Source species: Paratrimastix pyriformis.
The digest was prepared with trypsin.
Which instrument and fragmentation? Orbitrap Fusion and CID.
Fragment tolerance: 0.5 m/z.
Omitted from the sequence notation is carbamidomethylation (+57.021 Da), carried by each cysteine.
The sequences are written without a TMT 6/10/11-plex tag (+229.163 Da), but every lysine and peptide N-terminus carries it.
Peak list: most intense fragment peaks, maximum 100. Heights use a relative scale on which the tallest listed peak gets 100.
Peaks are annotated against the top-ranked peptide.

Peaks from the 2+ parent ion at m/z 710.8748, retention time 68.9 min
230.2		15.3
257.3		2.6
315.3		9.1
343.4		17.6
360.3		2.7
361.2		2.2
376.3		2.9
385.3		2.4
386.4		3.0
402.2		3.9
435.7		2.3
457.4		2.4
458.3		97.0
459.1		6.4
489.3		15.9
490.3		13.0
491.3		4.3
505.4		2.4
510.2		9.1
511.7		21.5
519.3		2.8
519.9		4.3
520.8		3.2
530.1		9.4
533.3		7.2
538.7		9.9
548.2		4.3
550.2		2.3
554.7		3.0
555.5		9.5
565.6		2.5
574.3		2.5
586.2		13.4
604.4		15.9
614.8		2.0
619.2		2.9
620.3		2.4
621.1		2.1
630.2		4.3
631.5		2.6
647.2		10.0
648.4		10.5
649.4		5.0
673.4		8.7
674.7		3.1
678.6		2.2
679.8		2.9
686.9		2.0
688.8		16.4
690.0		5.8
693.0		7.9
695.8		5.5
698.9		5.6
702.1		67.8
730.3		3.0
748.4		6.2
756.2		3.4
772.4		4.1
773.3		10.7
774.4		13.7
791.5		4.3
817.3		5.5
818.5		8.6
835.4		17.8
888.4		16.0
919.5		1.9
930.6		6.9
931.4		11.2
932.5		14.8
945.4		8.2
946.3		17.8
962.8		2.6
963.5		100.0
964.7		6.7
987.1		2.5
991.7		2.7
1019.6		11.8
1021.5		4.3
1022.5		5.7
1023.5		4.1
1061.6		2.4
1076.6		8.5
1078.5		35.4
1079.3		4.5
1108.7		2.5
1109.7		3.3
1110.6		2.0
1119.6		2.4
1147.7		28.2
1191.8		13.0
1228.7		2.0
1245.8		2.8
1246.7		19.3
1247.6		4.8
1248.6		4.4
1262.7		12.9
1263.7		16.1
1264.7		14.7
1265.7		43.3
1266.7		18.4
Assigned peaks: 402.2 (y4), 533.3 (y5), 647.2 (y6), 748.4 (y7), 835.4 (y8), 963.5 (y9), 1078.5 (y10), 343.4 (b1), 458.3 (b2), 586.2 (b3), 673.4 (b4), 774.4 (b5), 888.4 (b6), 1019.6 (b7), 1076.6 (b8), 1147.7 (b9), 1246.7 (b10), 385.3 (y4-NH3), 730.3 (y7-H2O), 817.3 (y8-H2O), 1228.7 (b10-H2O), 315.3 (a1), 1119.6 (a9), 702.1 (p-H2O²⁺), 459.1 (b2 iso1), 1079.3 (y10 iso1), 1247.6 (b10 iso1)
What it could be: {"LDQSTNMGAVR": "99%"}
Mods: only the fixed ones
Elemental formula: C55[13C]4H102N17[15N]O20S
Theoretical neutral mass: 1419.7343 Da
Precursor error: +0.5 ppm
Intensity explained: 51%
Cleavages seen: 10 of 10
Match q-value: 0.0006
From protein: N-acetyl-D-glucosamine kinase (PAPYR_4135, A0ABQ8UMP5)
Organism: Paratrimastix pyriformis
Neutral mass: 1419.735 Da